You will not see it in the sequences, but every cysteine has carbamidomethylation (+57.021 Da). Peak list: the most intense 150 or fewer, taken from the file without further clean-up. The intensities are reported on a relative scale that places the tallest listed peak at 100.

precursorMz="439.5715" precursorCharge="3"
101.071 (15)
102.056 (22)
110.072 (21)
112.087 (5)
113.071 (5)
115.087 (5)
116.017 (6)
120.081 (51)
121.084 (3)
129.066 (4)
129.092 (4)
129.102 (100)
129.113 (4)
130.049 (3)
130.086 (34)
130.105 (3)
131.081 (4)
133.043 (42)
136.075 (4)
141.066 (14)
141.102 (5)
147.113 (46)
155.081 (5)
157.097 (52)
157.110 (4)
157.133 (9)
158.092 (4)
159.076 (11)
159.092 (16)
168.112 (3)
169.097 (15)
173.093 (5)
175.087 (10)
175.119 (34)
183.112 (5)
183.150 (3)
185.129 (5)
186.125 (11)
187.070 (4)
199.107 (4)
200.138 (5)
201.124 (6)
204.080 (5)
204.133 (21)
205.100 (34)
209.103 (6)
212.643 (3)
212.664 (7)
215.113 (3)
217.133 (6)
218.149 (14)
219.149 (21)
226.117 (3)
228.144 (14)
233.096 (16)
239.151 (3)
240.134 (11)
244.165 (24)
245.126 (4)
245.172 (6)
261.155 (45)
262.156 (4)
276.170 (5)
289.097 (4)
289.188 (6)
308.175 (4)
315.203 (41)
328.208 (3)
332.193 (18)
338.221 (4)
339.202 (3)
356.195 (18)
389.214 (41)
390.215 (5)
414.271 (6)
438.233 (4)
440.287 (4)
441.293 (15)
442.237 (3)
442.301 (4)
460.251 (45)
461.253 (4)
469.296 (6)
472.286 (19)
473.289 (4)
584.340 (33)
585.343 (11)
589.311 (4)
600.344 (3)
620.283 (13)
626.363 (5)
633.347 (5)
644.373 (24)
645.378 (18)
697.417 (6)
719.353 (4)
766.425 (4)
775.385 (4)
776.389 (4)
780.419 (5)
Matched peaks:
101.071 → immonium Q
120.081 → b2-H2O^2
129.102 → y1-H2O
130.086 → y1-NH3
131.081 → y3^2
133.043 → immonium C(cam)
147.113 → y1
186.125 → y2-H2O
204.133 → y2
239.151 → b2-H2O
240.134 → b2-NH3
261.155 → y3
262.156 → y3 M+1
289.097 → int CAG
332.193 → y4
338.221 → b3-H2O
339.202 → b3-NH3
389.214 → y5
390.215 → y5 M+1
460.251 → y6
461.253 → y6 M+1
584.340 → b5
585.343 → b5 M+1
620.283 → y7
697.417 → b6
Leading candidate: KQVLDLCAGAGGK
Reliability: 0.99
Chemical formula: C55H97N17O18S | Cleavages seen: 8 of 12 | Neutral mass: 1315.693 Da

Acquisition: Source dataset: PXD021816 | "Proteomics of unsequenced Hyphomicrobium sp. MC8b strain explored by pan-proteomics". Species sampled: Hyphomicrobium sp. MC8b. Experimental condition: strain: MC8b; material: cells; medium: mineral minimal medium; time: exponential phase; genome: PRJEB40967. The peptides come from proteins digested with trypsin. Instrument used: Q Exactive HF.